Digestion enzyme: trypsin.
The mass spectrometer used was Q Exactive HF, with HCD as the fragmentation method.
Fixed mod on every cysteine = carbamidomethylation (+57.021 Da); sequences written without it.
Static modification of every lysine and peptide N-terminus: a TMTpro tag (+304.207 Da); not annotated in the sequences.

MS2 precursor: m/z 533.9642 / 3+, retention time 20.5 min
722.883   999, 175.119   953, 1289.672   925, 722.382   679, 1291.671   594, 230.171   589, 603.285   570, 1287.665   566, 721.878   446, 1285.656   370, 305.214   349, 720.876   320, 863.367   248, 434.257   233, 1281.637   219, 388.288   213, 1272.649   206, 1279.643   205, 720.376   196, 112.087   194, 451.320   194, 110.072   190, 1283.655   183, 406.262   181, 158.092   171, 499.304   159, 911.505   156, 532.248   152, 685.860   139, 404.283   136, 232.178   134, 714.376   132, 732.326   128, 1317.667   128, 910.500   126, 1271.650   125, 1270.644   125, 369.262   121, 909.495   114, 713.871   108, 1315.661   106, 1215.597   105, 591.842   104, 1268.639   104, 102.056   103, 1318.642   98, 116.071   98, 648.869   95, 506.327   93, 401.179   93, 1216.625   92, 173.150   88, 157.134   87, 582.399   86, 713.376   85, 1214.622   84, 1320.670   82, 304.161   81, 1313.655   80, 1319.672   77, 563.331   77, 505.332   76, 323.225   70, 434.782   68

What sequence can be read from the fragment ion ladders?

The precursor sits at m/z 533.9642 with charge 3+, so the neutral mass is 1598.871 Da.

For the y series, read from the C-terminus and start from water plus a proton (19.018):
y1 175.119: +156.101 = R
y2 304.161: +129.042 = E
y(n) 532.248: +228.087 = tentatively M + P, or N + N, order unknown
y(n) 603.285: +71.037 = A
y(n) 732.326: +129.041 = E
y(n) 863.367: +131.041 = M
Whole peptide (MH+) minus the last y ion: 736.51 = K(+304.21) with the terminal +304.21

Sequence with mass gaps: KMEA[228.087]ER.

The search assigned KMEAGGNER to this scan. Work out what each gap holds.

228.087 = GGN (calculated 228.086)
Total: 1598.870 Da calculated, 1598.871 Da from the precursor.

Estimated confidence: confident
Marked peaks: 175.119 = y1, 304.161 = y2, 532.248 = y5, 603.285 = y6, 732.326 = y7, 863.367 = y8, 369.262 = b1²⁺, 434.782 = b2²⁺, 499.304 = b3²⁺, 563.331 = b5²⁺, 591.842 = b6²⁺, 648.869 = b7²⁺, 158.092 = y1-NH3, 401.179 = y3-NH3, 102.056 = immonium E, 112.087 = immonium R-NH3, 305.214 = whole tag